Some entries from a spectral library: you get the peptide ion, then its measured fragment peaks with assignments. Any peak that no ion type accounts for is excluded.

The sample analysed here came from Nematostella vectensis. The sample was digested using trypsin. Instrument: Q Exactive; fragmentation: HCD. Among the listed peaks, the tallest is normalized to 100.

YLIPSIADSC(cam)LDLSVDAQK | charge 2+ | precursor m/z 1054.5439
147.113 8 y1
157.098 7 internal PS-CO
167.083 10 internal PS-H2O
185.093 9 internal PS
201.124 11 internal SI
249.161 61 a2
277.156 100 b2
280.167 23 internal IPS-H2O
298.177 21 internal IPS
346.210 10 y3
369.214 9 internal PSIA
461.234 11 y4
484.243 23 internal PSIAD
647.341 9 y6
760.422 19 y7
859.917 57 y16^2
875.448 10 y8
916.460 11 y17^2
1148.568 10 y10
1235.601 24 y11
1350.635 16 y12
1421.671 41 y13
1718.839 49 y16
Posterior probability: 99%

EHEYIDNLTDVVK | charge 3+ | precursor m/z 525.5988
110.072 2 immonium H
129.103 9 y1-H2O
130.087 5 y1-NH3
136.076 8 immonium Y
147.113 11 y1
187.108 100 internal DV-CO
215.104 3 internal DV
217.082 3 internal TD
230.078 4 internal DN
246.182 11 y2
249.100 7 b2-H2O
267.110 13 b2
316.151 8 internal TDV
345.250 5 y3
378.143 8 b3-H2O
396.152 17 b3
460.278 10 y4
531.221 2 a4
541.206 8 b4-H2O
559.216 14 b4
561.326 22 y5
672.307 5 b5
674.409 5 y6
787.325 4 b6
901.370 6 b7
Posterior probability: 99%